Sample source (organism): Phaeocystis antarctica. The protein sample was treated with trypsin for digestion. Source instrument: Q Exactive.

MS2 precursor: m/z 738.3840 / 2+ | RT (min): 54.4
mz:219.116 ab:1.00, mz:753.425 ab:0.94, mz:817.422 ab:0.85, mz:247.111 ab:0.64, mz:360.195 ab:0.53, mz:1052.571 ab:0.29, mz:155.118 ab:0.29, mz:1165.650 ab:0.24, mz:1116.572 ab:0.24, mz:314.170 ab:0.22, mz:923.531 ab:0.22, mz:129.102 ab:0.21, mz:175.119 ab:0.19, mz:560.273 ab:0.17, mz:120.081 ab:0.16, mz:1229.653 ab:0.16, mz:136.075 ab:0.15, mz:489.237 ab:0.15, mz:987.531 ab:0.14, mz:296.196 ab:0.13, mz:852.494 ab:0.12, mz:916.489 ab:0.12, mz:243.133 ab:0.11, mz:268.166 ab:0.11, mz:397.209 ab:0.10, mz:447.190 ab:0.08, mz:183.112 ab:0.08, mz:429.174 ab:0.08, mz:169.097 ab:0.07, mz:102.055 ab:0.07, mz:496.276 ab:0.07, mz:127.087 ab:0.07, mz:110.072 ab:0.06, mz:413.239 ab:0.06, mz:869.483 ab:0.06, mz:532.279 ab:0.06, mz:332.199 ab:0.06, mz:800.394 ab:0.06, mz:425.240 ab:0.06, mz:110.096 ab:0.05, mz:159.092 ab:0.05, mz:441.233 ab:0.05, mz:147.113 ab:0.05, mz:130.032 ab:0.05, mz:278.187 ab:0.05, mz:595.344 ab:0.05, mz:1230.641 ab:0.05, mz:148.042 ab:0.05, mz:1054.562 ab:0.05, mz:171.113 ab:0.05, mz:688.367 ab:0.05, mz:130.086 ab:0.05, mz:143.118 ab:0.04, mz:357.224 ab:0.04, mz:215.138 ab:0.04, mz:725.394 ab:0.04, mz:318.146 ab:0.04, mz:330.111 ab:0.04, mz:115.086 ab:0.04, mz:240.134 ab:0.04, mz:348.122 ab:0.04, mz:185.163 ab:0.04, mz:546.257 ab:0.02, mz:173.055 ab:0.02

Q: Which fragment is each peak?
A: y1 at 175.119, y7 at 817.422, y8 at 916.489, y9 at 987.531, y10 at 1116.572, y11 at 1229.653, b2 at 247.111, b3 at 360.195, b4 at 489.237, b5 at 560.273, y3-CH4SO at 357.224, y7-CH4SO at 753.425, y7-NH3 at 800.394, y8-CH4SO at 852.494, y9-CH4SO at 923.531, y10-CH4SO at 1052.571, y11-CH4SO at 1165.650, b2-CH4SO at 183.112, b3-CH4SO at 296.196, b4-CH4SO at 425.240, b5-CH4SO at 496.276, b6-CH4SO at 595.344, a2 at 219.116, a3 at 332.199, a5 at 532.279, AV-CO internal at 143.118, PA internal at 169.097, AV internal at 171.113, IE-CO internal at 215.138, IE internal at 243.133, AVP internal at 268.166, IEA internal at 314.170, EAVP internal at 397.209, VIEA internal at 413.239, AVEM[+15.9949] internal at 447.190, imm(E) at 102.055

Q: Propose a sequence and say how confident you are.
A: {"M[+15.9949]VIEAVPAVEM[+15.9949]VR": "99%"}